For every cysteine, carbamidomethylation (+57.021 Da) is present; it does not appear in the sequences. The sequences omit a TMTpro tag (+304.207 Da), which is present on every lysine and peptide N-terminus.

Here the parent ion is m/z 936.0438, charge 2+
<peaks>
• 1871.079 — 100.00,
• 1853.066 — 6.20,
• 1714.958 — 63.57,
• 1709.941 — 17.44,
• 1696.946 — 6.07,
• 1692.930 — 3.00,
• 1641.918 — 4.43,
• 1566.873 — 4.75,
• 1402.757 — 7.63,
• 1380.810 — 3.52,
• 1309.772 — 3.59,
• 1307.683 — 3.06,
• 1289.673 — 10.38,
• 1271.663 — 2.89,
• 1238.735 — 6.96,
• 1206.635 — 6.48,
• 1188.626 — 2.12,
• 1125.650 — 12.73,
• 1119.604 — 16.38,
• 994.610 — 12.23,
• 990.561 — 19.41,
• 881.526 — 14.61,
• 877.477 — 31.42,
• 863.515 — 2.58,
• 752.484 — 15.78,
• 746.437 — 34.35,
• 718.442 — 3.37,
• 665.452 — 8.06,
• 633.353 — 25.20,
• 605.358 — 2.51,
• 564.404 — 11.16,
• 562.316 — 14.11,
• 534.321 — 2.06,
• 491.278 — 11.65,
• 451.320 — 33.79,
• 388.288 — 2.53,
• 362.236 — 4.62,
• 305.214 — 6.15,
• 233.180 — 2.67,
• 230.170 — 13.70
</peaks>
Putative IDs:
1. GEAALMIESTIK, probability 99%
Theoretical neutral mass: 1870.0731 Da
Explained intensity: 77%
From protein: Titin (TTN, A0A9F5I8Y1)
Protein positions: 1591-1602
Taxon: Python bivittatus
Order not fixed by the main ion series: none
Interpreted peaks:
<peaks>
• 1871.079 — 100.00 = p,
• 1853.066 — 6.20 = ?,
• 1714.958 — 63.57 = ?,
• 1709.941 — 17.44 = ?,
• 1696.946 — 6.07 = ?,
• 1692.930 — 3.00 = ?,
• 1641.918 — 4.43 = ?,
• 1566.873 — 4.75 = ?,
• 1402.757 — 7.63 = b11-H2O,
• 1380.810 — 3.52 = y10,
• 1309.772 — 3.59 = y9,
• 1307.683 — 3.06 = b10,
• 1289.673 — 10.38 = b10-H2O,
• 1271.663 — 2.89 = ?,
• 1238.735 — 6.96 = y8,
• 1206.635 — 6.48 = b9,
• 1188.626 — 2.12 = b9-H2O,
• 1125.650 — 12.73 = y7,
• 1119.604 — 16.38 = b8,
• 994.610 — 12.23 = y6,
• 990.561 — 19.41 = b7,
• 881.526 — 14.61 = y5,
• 877.477 — 31.42 = b6,
• 863.515 — 2.58 = y5-H2O,
• 752.484 — 15.78 = y4,
• 746.437 — 34.35 = b5,
• 718.442 — 3.37 = a5,
• 665.452 — 8.06 = y3,
• 633.353 — 25.20 = b4,
• 605.358 — 2.51 = a4,
• 564.404 — 11.16 = y2,
• 562.316 — 14.11 = b3,
• 534.321 — 2.06 = a3,
• 491.278 — 11.65 = b2,
• 451.320 — 33.79 = y1,
• 388.288 — 2.53 = ?,
• 362.236 — 4.62 = b1,
• 305.214 — 6.15 = intact tag,
• 233.180 — 2.67 = ?,
• 230.170 — 13.70 = ?
</peaks>

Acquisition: In terms of species, the sample is from Python bivittatus. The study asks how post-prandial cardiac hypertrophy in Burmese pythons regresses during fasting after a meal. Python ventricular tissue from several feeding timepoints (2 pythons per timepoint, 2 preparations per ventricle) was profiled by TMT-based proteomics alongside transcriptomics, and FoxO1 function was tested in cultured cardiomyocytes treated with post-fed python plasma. Experimental condition: material: heart ventricle tissue; mixed: pooled feeding timepoints (TMT multiplex). The digestion used trypsin. Data were collected on Q Exactive HF-X. These are deconvoluted peaks, so an ion of higher charge, the precursor included, can appear at its 1+ m/z.